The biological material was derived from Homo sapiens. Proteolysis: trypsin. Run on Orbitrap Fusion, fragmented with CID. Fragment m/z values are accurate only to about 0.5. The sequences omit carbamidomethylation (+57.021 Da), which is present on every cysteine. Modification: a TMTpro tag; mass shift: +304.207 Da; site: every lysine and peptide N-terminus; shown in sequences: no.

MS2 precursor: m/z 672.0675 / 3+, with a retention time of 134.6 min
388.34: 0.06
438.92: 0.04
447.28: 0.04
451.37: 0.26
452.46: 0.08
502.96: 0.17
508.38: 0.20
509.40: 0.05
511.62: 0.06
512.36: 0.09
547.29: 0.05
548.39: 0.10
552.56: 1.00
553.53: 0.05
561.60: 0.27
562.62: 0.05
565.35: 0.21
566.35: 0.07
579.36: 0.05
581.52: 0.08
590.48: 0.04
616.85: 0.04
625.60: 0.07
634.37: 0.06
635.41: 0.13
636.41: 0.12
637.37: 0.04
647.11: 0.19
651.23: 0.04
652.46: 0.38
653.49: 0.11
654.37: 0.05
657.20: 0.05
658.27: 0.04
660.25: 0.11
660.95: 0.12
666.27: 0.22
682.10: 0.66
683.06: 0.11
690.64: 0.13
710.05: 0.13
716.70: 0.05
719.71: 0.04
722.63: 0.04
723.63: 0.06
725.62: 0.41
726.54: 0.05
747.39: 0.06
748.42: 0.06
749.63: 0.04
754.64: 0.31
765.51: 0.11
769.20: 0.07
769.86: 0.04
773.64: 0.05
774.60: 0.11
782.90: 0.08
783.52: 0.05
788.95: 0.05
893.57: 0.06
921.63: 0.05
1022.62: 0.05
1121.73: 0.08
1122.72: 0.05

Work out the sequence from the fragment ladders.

The precursor sits at m/z 672.0675 with charge 3+, so the neutral mass is 2013.181 Da.

y ions in order from the C-terminus, measured from water plus a proton (19.018):
y1 451.37: +432.35 = K(+304.21)
y2 565.35: +113.98 = N
y3 652.46: +87.11 = S
y4 765.51: +113.05 = L/I
y5 893.57: +128.06 = Q
From the last y ion to the whole peptide (MH+): 1120.62 = residues not identified by this step

b ions read from the N-terminal end; the starting point is a proton (1.007):
b 774.60: +773.59 = residues not identified by this step
b 921.63: +147.03 = F
b 1022.62: +100.99 = T
b 1121.73: +99.11 = V

Reading, N- to C-terminus: <gap 773.59>FTVQLSNK (unresolved stretches are given as masses). Leu and Ile weigh the same, so both are written L.

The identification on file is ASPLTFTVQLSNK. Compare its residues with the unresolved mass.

Gap 773.59 -> (tmtpro)-ASPLT (773.461)
Its calculated mass is 2013.176 Da, and the precursor gives 2013.181.

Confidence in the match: high, 99%
Fragment annotation: 447.28 y5++; 451.37 y1; 502.96 b7-H2O++; 548.39 y2-NH3; 552.56 b8-H2O++; 561.60 b8++; 565.35 y2; 566.35 y2 13C; 635.41 y3-NH3; 652.46 y3; 653.49 y3 13C; 666.27 parent-H2O+++; 682.10 b10++; 725.62 b11++; 765.51 y4; 774.60 b5; 893.57 y5; 921.63 b6; 1022.62 b7; 1121.73 b8; 1122.72 b8 13C